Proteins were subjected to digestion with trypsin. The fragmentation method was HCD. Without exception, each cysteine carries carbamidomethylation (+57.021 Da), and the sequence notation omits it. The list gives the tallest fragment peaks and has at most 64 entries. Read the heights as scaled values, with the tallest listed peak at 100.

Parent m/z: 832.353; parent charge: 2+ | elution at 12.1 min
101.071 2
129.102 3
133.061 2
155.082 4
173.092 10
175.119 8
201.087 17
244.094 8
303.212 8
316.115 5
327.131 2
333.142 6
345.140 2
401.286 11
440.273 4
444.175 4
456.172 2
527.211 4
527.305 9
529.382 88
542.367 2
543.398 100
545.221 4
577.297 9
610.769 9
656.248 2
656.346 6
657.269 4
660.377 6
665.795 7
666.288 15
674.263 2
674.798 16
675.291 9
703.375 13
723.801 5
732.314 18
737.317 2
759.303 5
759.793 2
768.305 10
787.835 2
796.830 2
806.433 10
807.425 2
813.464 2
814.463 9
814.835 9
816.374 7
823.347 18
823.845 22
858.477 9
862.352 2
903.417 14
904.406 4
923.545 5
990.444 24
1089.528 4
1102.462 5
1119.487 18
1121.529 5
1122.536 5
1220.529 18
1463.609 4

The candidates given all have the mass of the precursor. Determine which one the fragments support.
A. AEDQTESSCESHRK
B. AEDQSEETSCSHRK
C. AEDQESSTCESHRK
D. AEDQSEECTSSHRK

Answer A: AEDQTESSCESHRK. How many b and y ions does each candidate match? 20 for A, 13 for B, 15 for C and 13 for D.

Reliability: near certain, 99%
What each peak is: 101.071 imm(Q); 129.102 y1-H2O; 173.092 a2; 201.087 b2; 244.094 DQ internal; 303.212 y2; 316.115 b3; 327.131 DQT-H2O internal; 345.140 DQT internal; 440.273 y3; 444.175 b4; 527.211 b5-H2O; 527.305 y4; 545.221 b5; 610.769 y10²⁺; 656.248 b6-H2O; 656.346 y5; 665.795 y11-H2O²⁺; 666.288 y11-NH3²⁺; 674.263 b6; 674.798 y11²⁺; 723.801 y12-NH3²⁺; 732.314 y12²⁺; 759.303 b13²⁺; 787.835 y13-H2O²⁺; 796.830 y13²⁺; 816.374 y6; 823.347 p-H2O²⁺; 823.845 p-NH3²⁺; 903.417 y7; 990.444 y8; 1102.462 y9-NH3; 1119.487 y9; 1220.529 y10; 1463.609 y12